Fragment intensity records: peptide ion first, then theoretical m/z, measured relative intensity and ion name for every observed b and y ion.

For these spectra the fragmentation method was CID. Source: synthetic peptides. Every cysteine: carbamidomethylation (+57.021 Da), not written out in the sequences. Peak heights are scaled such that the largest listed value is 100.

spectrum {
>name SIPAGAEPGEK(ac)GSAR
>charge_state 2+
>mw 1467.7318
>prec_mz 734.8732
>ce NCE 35
Ion m/z	intensity	label
426.235	4	b5
560.315	1	y5
626.314	5	b7
634.815	100	y13^2
843.432	20	y8
972.474	4	y9
1043.512	1	y10
1100.533	2	y11
1268.623	2	y13
}

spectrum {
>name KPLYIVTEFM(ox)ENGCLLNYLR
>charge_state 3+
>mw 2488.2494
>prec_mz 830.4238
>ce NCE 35
Ion m/z	intensity	label
288.203	11	y2
357.731	4	b6^2
451.266	27	y3
476.258	7	y7^2
502.302	24	b4
504.768	9	y8^2
546.310	7	b9^2
561.790	4	y9^2
565.309	93	y4
615.386	13	b5
619.828	20	b10^2
626.311	9	y10^2
678.393	60	y5
684.349	20	b11^2
699.829	16	y11^2
714.455	31	b6
741.371	100	b12^2
769.882	24	b13^2
773.363	27	y12^2
791.477	38	y6
815.503	40	b7
837.884	7	y13^2
849.897	7	b14^2
888.408	16	y14^2
906.439	27	b15^2
937.942	13	y15^2
944.545	27	b8
951.508	24	y7
962.981	18	b16^2
994.484	9	y16^2
1008.530	38	y8
1020.002	20	b17^2
1076.016	2	y17^2
1091.614	13	b9
1101.534	29	b18^2
1122.572	29	y9
1132.558	7	y18^2
1158.076	13	b19^2
1238.649	11	b10
1251.615	16	y10
1367.692	4	b11
1398.650	7	y11
1481.734	4	b12
}

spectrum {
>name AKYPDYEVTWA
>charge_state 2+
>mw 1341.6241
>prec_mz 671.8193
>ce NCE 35
Ion m/z	intensity	label
200.139	6	b2
276.134	22	y2
288.145	21	b5^2
363.203	12	b3
377.182	22	y3
434.198	2	b7^2
460.255	2	b4
476.250	13	y4
483.732	3	b8^2
534.256	13	b9^2
575.282	9	b5
605.293	52	y5
627.295	100	b10^2
636.301	22	y10^2
738.346	22	b6
768.356	8	y6
867.388	21	b7
883.383	4	y7
966.457	78	b8
980.436	30	y8
1067.504	69	b9
1143.499	58	y9
}

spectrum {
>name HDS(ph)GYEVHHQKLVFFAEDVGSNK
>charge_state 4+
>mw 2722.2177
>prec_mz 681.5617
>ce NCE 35
Ion m/z	intensity	label
239.060	2	b4^2
253.093	13	b2
261.156	5	y2
348.188	9	y3
374.677	2	y7^2
381.473	1	b9^3
385.113	1	b6^2
405.209	40	y4
410.196	4	y8^2
420.091	5	b3
424.159	2	b10^3
434.647	1	b7^2
466.858	4	b11^3
477.113	2	b4
483.730	11	y9^2
485.261	2	y13^3
503.177	7	b8^2
504.278	72	y5
537.575	42	b13^3
557.264	11	y10^2
571.706	16	b9^2
573.634	12	y15^3
586.598	54	b14^3
606.798	14	y11^2
619.305	72	y6
635.735	62	b10^2
640.176	9	b5
652.343	64	y17^3
659.300	100	b16^3
663.340	25	y12^2
695.357	5	y18^3
699.783	8	b11^2
702.314	52	b17^3
727.388	3	y13^2
740.656	54	b18^3
748.347	83	y7
749.711	33	y19^3
756.325	3	b12^2
768.718	6	y20^3
769.219	41	b6
773.679	41	b19^3
791.417	25	y14^2
792.686	25	b20^3
805.859	16	b13^2
819.384	95	y8
821.697	20	b21^3
824.385	24	y21^3
859.947	22	y15^2
862.727	10	y22^3
868.287	12	b7
879.393	24	b14^2
928.476	7	y16^2
952.928	6	b15^2
966.453	42	y9
978.010	3	y17^2
988.446	9	b16^2
1005.346	8	b8
1042.532	2	y18^2
1052.968	2	b17^2
1110.481	7	b18^2
1113.521	20	y10
1142.405	1	b9
1212.589	3	y11
1325.674	1	y12
}

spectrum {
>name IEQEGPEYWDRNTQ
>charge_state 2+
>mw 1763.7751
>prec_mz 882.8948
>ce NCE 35
Ion m/z	intensity	label
371.193	11	b3
500.235	14	b4
518.268	25	y4
557.257	11	b5
633.295	43	y5
654.309	11	b6
697.802	7	y11^2
759.336	18	b12^2
761.831	82	y12^2
783.352	21	b7
809.860	100	b13^2
819.374	46	y6
826.353	14	y13^2
946.415	18	b8
982.438	39	y7
1132.495	21	b9
1208.533	50	y9
1247.521	21	b10
1265.555	61	y10
1394.597	21	y11
1403.623	11	b11
1517.666	14	b12
1522.656	7	y12
1618.713	11	b13
}

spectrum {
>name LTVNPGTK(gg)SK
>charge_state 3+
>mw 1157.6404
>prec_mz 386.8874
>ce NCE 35
Ion m/z	intensity	label
147.113	2	y1
215.139	100	b2
234.145	9	y2
238.645	2	y3^2
289.169	3	y4^2
314.207	1	b3
366.206	22	y6^2
423.227	8	y7^2
428.250	17	b4
463.259	3	b8^2
472.762	84	y8^2
476.283	12	y3
506.775	3	b9^2
523.285	37	y9^2
577.330	18	y4
582.325	3	b6
634.352	1	y5
731.405	6	y6
}

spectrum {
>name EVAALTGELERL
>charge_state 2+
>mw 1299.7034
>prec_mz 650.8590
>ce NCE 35
Ion m/z	intensity	label
229.118	5	b2
288.203	16	y2
300.155	4	b3
358.701	2	y6^2
371.193	9	b4
417.246	18	y3
465.766	22	y8^2
484.277	22	b5
501.285	3	y9^2
530.330	21	y4
536.803	10	y10^2
585.324	100	b6
586.338	30	y11^2
642.346	31	b7
659.372	10	y5
716.394	79	y6
771.388	7	b8
817.441	96	y7
884.472	8	b9
930.525	38	y8
1001.563	15	y9
1013.515	9	b10
1072.600	19	y10
1169.616	1	b11
}

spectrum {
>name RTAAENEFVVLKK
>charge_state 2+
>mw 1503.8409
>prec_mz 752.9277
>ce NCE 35
Ion m/z	intensity	label
258.156	2	b2
275.208	8	y2
386.683	3	b7^2
388.292	10	y3
400.230	2	b4
431.773	1	y7^2
460.217	8	b8^2
487.360	10	y4
488.795	2	y8^2
509.751	21	b9^2
529.273	8	b5
559.285	10	b10^2
586.429	3	y5
588.835	2	y10^2
615.828	3	b11^2
624.353	3	y11^2
643.316	4	b6
679.875	3	b12^2
733.497	8	y6
772.358	21	b7
862.540	2	y7
919.427	24	b8
976.583	6	y8
1018.495	60	b9
1105.625	2	y9
1117.564	91	b10
1230.648	100	b11
1247.699	1	y11
1348.747	4	y12
1358.743	25	b12
}

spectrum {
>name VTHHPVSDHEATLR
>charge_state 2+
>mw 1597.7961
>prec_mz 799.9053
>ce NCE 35
Ion m/z	intensity	label
338.182	5	b3
460.288	2	y4
464.728	1	y8^2
475.241	18	b4
562.788	3	y10^2
631.318	15	y11^2
671.362	3	b6
699.847	14	y12^2
712.849	2	b13^2
726.389	21	y6
750.371	5	y13^2
873.421	12	b8
928.448	4	y8
1010.480	2	b9
1027.517	2	y9
1124.569	100	y10
1139.523	2	b10
1210.560	1	b11
1261.628	12	y11
}

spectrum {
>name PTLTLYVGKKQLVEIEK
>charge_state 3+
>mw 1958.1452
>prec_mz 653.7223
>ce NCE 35
Ion m/z	intensity	label
199.108	2	b2
276.155	2	y2
312.192	1	b3
389.239	4	y3
413.239	5	b4
429.750	2	y7^2
487.289	1	b9^2
493.798	5	y8^2
518.282	7	y4
526.324	7	b5
551.337	3	b10^2
557.845	4	y9^2
586.356	18	y10^2
615.366	9	b11^2
617.350	10	y5
635.890	42	y11^2
671.908	6	b12^2
689.387	8	b6
717.422	56	y12^2
721.443	7	b13^2
730.435	9	y6
773.964	49	y13^2
785.964	8	b14^2
788.455	10	b7
824.488	64	y14^2
842.506	6	b15^2
845.477	3	b8
858.493	19	y7
881.030	100	y15^2
907.027	19	b16^2
931.554	51	y16^2
973.572	3	b9
986.588	5	y8
1101.667	2	b10
1171.704	3	y10
1270.773	1	y11
}

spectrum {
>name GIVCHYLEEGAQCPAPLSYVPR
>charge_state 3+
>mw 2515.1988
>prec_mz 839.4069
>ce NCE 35
Ion m/z	intensity	label
272.172	8	y2
284.139	1	b5^2
311.171	2	y5^2
371.240	4	y3
416.240	12	y7^2
451.758	21	y8^2
500.285	28	y9^2
534.303	7	y4
551.255	5	b9^2
567.271	2	b5
579.766	27	b10^2
615.285	8	b11^2
621.336	19	y5
644.329	8	y11^2
679.314	9	b12^2
679.848	50	y12^2
708.359	5	y13^2
730.334	11	b6
734.420	7	y6
759.329	73	b13^2
772.880	5	y14^2
807.856	19	b14^2
831.472	33	y7
843.418	1	b7
891.901	5	b16^2
902.509	14	y8
948.443	8	b17^2
972.461	7	b8
991.959	5	b18^2
999.562	100	y9
1044.004	3	y18^2
1073.490	16	b19^2
1101.503	9	b9
1123.024	73	b20^2
1124.020	4	y19^2
1158.525	16	b10
1159.593	7	y10
1171.551	6	b21^2
1173.554	4	y20^2
1229.562	5	b11
1357.620	1	b12
1358.688	14	y12
1517.651	14	b13
1544.753	2	y14
1685.741	4	b15
}

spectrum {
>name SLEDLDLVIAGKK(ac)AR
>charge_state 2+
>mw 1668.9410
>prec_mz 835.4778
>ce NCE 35
Ion m/z	intensity	label
246.156	2	y2
330.166	2	b3
416.262	13	y3
445.193	6	b4
544.357	9	y4
556.843	7	y10^2
558.277	9	b5
601.378	61	y5
613.385	21	y11^2
627.851	2	b12^2
670.898	16	y12^2
672.415	70	y6
673.304	23	b6
712.903	2	b13^2
735.420	17	y13^2
748.422	1	b14^2
785.499	100	y7
786.388	31	b7
791.962	3	y14^2
884.568	54	y8
885.456	29	b8
997.652	41	y9
998.540	17	b9
1069.578	8	b10
1112.679	35	y10
1126.599	3	b11
1225.763	5	y11
1254.694	2	b12
1340.790	4	y12
1424.800	3	b13
1469.832	2	y13
1495.837	4	b14
}